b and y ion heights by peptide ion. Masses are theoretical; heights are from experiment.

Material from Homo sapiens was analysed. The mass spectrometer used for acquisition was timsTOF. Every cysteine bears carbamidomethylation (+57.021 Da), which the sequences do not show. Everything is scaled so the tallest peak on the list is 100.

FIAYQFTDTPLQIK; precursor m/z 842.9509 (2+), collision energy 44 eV
261.160 34 b2
332.197 55 b3
388.255 26 y3
495.260 100 b4
501.340 49 y4
598.392 98 y5
623.319 40 b5
699.440 60 y6
770.387 21 b6
814.467 35 y7
915.515 46 y8
986.462 20 b8
1062.583 33 y9
1190.642 13 y10
1353.705 21 y11
1424.742 16 y12
1425.705 11 b12

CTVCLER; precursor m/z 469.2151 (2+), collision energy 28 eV
417.246 71 y3
521.185 33 b4
577.276 67 y4
676.345 100 y5
777.392 67 y6

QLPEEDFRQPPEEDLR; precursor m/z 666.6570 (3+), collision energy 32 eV
288.203 43 y2
643.828 69 y10++
661.315 100 y5
758.368 37 y6
830.384 27 y13++
878.910 58 y14++
1143.543 54 b9

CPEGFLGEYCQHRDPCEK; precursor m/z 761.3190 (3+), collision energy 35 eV
258.091 27 b2
387.133 28 b3
444.155 29 b4
533.239 49 y4
696.793 91 y10++
761.314 67 y11++
761.329 74 b7
789.825 65 y12++
846.367 35 y13++
875.359 100 b14++
919.901 54 y14++
948.412 47 y15++
1012.933 76 y16++
1061.459 46 y17++

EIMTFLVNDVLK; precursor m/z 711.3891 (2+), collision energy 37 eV
687.404 72 y6
735.375 15 b6
800.488 100 y7
947.556 53 y8
1048.604 84 y9
1162.581 50 b10

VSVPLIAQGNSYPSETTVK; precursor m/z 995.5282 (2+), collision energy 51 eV
448.277 41 y4
496.313 100 b5
577.319 78 y5
609.397 43 b6
664.351 59 y6
761.404 52 y7
808.493 36 b8
865.514 17 b9
924.467 63 y8
1011.499 76 y9
1125.542 9 y10
1182.564 39 y11
1381.659 71 y13
1607.828 19 y15

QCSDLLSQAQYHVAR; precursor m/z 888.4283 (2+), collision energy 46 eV
246.156 64 y2
345.224 47 y3
482.283 89 y4
491.155 31 b4
604.240 70 b5
645.347 54 y5
717.324 41 b6
773.405 79 y6
804.356 28 b7
844.442 60 y7
972.501 53 y8
1059.533 100 y9
1172.617 28 y10

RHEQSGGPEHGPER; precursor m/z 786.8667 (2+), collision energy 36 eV
401.214 45 y3
423.210 56 b3
595.295 60 y5
724.337 69 y6
849.396 100 b8
978.439 49 b9
1398.615 95 b13

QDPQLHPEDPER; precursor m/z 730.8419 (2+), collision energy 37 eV
401.214 100 y3
469.204 43 b4
582.288 26 b5
719.347 49 b6
742.337 53 y6
879.396 36 y7
1060.469 36 b9

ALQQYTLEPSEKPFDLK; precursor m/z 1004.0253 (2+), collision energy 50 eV
260.197 20 y2
313.187 35 b3
375.224 22 y3
441.246 30 b4
522.292 19 y4
604.309 22 b5
619.345 100 y5
705.357 30 b6
747.440 28 y6
818.441 2 b7
876.483 13 y7
947.483 6 b8
963.515 9 y8
1044.536 15 b9
1060.567 55 y9
1131.568 11 b10
1189.610 12 y10
1302.694 16 y11
1388.706 9 b12
1403.742 8 y12
1566.805 2 y13
1694.864 15 y14